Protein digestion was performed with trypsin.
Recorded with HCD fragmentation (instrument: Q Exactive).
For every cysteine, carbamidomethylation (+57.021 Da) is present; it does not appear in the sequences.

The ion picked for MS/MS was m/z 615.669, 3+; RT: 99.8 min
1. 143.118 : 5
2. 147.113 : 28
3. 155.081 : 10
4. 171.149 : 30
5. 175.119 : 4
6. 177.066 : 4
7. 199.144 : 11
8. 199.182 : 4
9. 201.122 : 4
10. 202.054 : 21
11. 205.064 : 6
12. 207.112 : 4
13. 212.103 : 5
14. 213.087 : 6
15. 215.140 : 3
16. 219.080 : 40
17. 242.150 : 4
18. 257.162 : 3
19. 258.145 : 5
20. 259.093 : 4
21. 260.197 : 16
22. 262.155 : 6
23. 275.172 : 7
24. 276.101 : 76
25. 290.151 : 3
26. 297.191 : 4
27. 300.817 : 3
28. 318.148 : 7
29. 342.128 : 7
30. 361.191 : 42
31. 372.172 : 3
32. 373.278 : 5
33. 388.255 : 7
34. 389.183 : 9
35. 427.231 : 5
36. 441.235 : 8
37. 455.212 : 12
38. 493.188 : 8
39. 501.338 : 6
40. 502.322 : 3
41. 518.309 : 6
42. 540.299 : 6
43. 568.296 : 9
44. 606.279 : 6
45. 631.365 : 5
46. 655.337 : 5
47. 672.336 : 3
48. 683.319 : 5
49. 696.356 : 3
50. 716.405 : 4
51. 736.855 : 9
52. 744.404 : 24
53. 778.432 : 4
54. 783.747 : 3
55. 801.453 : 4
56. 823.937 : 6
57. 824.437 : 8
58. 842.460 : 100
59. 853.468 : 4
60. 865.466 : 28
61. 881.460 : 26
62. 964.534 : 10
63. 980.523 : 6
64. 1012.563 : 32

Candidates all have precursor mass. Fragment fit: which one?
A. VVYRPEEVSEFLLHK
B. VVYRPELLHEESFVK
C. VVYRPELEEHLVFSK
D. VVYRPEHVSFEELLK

Option: D; peptide: VVYRPEHVSFEELLK.

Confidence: very high
Peak identities:
171.149,a2
147.113,y1
865.466,y7
881.460,b7
744.404,b6
260.197,y2
199.144,b2
964.534,y8
736.855,b12 2+
824.437,y13 2+ M+1
441.235,b7 2+
980.523,b8
518.309,b4
823.937,y13 2+
631.365,y5
373.278,y3
655.337,y11-H2O 2+
778.432,y6
853.468,a7
716.405,a6
502.322,y4
672.336,b11 2+
Apparently also in the isolation window: AM(ox)GLPEDLIQK, charge 2, m/z 615.82; its peaks: b2 219.080, y2 275.172, b3 276.101, y3 388.255, b4 389.183, y4 501.338, y7 842.460, y9 1012.563